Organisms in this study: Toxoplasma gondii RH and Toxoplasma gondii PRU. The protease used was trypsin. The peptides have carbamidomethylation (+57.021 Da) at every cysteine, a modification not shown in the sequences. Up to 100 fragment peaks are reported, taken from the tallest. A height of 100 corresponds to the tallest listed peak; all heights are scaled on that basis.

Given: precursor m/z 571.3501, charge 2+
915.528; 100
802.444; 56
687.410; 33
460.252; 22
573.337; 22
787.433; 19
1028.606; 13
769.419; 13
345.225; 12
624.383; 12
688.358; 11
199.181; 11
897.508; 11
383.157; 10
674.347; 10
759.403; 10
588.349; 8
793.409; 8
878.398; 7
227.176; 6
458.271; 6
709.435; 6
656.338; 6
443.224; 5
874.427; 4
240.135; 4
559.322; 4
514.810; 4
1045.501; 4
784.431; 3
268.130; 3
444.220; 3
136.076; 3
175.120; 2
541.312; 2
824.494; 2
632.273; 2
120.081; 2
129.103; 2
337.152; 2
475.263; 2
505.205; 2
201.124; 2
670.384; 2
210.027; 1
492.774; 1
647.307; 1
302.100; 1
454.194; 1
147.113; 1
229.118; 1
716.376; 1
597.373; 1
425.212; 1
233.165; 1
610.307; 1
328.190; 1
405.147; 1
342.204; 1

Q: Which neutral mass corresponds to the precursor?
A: 1140.686 Da = 2 × (m/z − 1.00728).

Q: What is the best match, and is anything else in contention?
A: LLLDVIRGDK
Confidence: confident, 99%

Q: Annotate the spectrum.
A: 147.113 = y1; 475.263 = y4; 588.349 = y5; 687.410 = y6; 802.444 = y7; 915.528 = y8; 458.271 = y8++; 1028.606 = y9; 514.810 = y9++; 227.176 = b2; 129.103 = y1-H2O; 670.384 = y6-NH3; 784.431 = y7-H2O; 199.181 = a2; 201.124 = internal LD-CO; 229.118 = internal LD; 328.190 = internal LDV; 342.204 = internal LLD

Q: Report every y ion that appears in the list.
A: y1, y4, y5, y6, y7, y8 and y9.

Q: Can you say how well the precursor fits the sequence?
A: Error -0.9 ppm vs. calculated m/z 571.3506.

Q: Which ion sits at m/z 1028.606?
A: Ion y9 is the peak at m/z 1028.606: the last 9 residues (LLDVIRGDK), charge 1+.